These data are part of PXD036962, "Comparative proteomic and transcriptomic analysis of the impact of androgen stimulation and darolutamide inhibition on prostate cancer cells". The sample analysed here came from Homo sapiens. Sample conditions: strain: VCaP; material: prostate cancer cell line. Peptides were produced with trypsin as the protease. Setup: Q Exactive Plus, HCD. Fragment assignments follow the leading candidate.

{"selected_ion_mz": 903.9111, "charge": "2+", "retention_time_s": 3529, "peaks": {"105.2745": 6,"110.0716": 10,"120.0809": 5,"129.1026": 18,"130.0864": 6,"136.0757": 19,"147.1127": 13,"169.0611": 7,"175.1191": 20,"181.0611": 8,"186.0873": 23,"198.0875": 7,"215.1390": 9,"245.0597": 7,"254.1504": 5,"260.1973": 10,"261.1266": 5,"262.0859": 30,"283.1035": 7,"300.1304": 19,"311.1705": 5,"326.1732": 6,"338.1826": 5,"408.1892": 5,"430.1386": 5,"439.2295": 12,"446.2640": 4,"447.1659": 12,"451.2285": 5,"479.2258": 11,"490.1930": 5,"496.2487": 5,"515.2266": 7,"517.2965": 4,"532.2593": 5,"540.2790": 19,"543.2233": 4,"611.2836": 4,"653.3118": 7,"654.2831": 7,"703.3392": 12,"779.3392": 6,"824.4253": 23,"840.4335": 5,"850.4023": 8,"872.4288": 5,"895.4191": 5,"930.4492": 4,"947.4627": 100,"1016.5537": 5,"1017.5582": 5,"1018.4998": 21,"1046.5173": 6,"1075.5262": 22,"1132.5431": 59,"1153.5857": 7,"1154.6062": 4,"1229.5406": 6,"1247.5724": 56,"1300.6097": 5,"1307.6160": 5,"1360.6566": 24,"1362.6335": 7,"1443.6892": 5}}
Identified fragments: 175.1191 [y_1 +R], 338.1826 [y_2 +Y], 439.2295 [y_3 +T], 540.2790 [y_4 +T], 703.3392 [y_5 +Y], 850.4023 [y_6 +F], 947.4627 [y_7 +P], 1018.4998 [y_8 +A], 1075.5262 [y_9 +G], 1132.5431 [y_10 +G], 1247.5724 [y_11 +D], 1360.6566 [y_12 +L], 186.0873 [b_2 +GQ], 300.1304 [b_3 +N], 447.1659 [b_4 +M(+15.99)], 1443.6892 [y_13-CH4SO], 169.0611 [b_2-NH3], 283.1035 [b_3-NH3], 430.1386 [b_4-NH3], 496.2487 [b_5-CH4SO], 543.2233 [b_5-NH3], 261.1266 [int. M(+15.99)L], 262.0859 [int. NM(+15.99)], 408.1892 [int. PFY], 479.2258 [int. APFY], 490.1930 [int. NM(+15.99)LD], 120.0809 [immonium F], 136.0757 [immonium Y]
Candidate: GQNM(+15.99)LDGGAPFYTTYR, high
Chemical formula: C79H115N21O26S; Explained intensity: 68%; Taxon: Homo sapiens; Measured neutral mass: 1805.808 Da; Order not fixed by the main ion series: G1-Q2